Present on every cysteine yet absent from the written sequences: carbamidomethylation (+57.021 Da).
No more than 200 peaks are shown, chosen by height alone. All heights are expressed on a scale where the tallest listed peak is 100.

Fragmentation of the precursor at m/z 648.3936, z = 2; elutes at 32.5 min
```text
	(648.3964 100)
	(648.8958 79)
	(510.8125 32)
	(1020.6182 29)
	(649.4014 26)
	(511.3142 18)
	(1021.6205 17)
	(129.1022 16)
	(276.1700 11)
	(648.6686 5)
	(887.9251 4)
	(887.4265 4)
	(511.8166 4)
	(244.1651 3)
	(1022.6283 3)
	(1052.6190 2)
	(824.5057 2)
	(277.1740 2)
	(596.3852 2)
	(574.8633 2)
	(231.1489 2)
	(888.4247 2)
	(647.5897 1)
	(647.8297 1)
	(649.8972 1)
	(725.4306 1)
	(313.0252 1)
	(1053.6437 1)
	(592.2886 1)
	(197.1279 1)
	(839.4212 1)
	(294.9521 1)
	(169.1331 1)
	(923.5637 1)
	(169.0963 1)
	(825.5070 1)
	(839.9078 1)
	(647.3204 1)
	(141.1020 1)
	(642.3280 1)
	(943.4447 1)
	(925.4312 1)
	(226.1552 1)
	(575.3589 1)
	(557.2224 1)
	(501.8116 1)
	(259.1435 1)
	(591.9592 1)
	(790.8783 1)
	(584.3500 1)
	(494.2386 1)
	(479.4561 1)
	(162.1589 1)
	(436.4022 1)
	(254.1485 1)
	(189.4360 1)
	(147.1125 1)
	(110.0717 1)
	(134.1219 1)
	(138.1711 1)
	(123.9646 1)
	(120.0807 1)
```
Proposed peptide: FKPVVQ[+0.9840]RPVPK
Certainty: high, 99%
Other contenders: none
Mods: deamidation on Q6 | Formula: C62H102N16O14 | Calculated monoisotopic mass: 1294.7761 Da | Explained intensity: 92% | Bonds covered: 8 of 10 | Species: Homo sapiens | Residues whose order the peaks leave open: R7-V9
Fragment annotation:
147.1125 → y1
244.1651 → y2
596.3852 → y5
725.4306 → y6
824.5057 → y7
923.5637 → y8
1020.6182 → y9
510.8125 → y9++
574.8633 → y10++
276.1700 → b2
1052.6190 → b9
129.1022 → y1-H2O
226.1552 → y2-H2O
259.1435 → b2-NH3
648.3964 → p++
169.1331 → int(PV-CO)
197.1279 → int(PV)
120.0807 → F immonium
277.1740 → b2 M+1
511.3142 → y9++ M+1
511.8166 → y9++ M+2
648.8958 → p++ M+1
649.4014 → p++ M+2
649.8972 → p++ M+3
825.5070 → y7 M+1
1021.6205 → y9 M+1
1022.6283 → y9 M+2

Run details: The sample originates from Homo sapiens. The proteins were cleaved with trypsin. The method of fragmentation was HCD.